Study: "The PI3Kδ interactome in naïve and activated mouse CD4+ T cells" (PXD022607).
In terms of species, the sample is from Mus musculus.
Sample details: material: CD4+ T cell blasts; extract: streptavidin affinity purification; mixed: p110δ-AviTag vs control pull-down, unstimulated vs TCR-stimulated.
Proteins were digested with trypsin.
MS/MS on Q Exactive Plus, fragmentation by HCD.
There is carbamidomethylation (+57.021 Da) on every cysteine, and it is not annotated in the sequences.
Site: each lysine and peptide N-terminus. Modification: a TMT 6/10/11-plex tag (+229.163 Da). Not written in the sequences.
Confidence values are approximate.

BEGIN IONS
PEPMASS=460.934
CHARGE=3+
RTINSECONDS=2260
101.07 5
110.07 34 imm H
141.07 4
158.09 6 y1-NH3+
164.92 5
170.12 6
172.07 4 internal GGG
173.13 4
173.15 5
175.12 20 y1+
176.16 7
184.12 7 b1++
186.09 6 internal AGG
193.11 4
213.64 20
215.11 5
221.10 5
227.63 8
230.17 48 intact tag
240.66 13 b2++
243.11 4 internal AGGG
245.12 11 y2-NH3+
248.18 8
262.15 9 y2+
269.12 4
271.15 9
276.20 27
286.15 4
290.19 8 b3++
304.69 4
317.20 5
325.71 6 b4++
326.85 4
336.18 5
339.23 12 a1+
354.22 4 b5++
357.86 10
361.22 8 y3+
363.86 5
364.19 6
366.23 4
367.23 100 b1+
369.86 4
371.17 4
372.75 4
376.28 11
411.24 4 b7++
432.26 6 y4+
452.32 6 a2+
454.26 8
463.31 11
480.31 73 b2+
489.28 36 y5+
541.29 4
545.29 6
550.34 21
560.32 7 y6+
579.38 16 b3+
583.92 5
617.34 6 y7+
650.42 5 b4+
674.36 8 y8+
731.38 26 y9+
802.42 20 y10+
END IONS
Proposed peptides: {"HLVAGGGAGAVSR": "firm"}
Mods: only the fixed ones | Explained intensity: 67% | Cleavages seen: 12 of 12 | Neutral mass: 1379.780 Da | Stretches of unproven order: none